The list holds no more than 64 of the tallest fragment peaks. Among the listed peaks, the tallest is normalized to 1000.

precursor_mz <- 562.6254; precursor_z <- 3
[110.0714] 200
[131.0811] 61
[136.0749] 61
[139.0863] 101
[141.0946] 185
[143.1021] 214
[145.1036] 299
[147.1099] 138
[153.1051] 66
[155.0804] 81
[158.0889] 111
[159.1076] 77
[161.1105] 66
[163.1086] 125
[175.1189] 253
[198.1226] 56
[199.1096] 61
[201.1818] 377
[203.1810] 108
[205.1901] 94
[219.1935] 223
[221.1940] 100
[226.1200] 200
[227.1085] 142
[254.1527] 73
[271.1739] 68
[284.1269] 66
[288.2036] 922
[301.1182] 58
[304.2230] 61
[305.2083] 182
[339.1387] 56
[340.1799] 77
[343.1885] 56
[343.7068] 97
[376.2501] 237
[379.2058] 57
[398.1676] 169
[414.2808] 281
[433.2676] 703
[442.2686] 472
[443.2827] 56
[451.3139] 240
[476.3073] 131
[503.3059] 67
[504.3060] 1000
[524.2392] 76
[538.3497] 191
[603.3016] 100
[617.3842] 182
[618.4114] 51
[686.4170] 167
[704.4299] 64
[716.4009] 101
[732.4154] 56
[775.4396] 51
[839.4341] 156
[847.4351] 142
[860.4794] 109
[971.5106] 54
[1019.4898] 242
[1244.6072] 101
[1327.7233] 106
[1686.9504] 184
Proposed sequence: (itraq8)-HPQGDMIAEDIR
Reliability: high
Next best: n/a
Mods: an iTRAQ 8-plex tag on the N-terminus
Precursor mass error: +2.0 ppm
Cleavages seen: 7 of 11
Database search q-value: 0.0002
Protein match: Periplakin (PPL, O60437)
Residues: 97-108
Precursor neutral mass: 1684.854 Da
Order not fixed by the main ion series: P2-Q3, G4-D5, A8-D10
Fragment assignments: y1 (175.1189); y2 (288.2036); y5 (603.3016); y6 (716.4009); y7 (847.4351); y9 (1019.4898); y11 (1244.6072); b1 (442.2686); b5 (839.4341); y2-NH3 (271.1739); a1 (414.2808); int. PQGD (398.1676); immonium H (110.0714)

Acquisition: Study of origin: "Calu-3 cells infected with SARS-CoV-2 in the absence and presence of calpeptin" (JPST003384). The sample comes from Homo sapiens. Cleaved with trypsin. Mass spectrometer: TripleTOF 5600.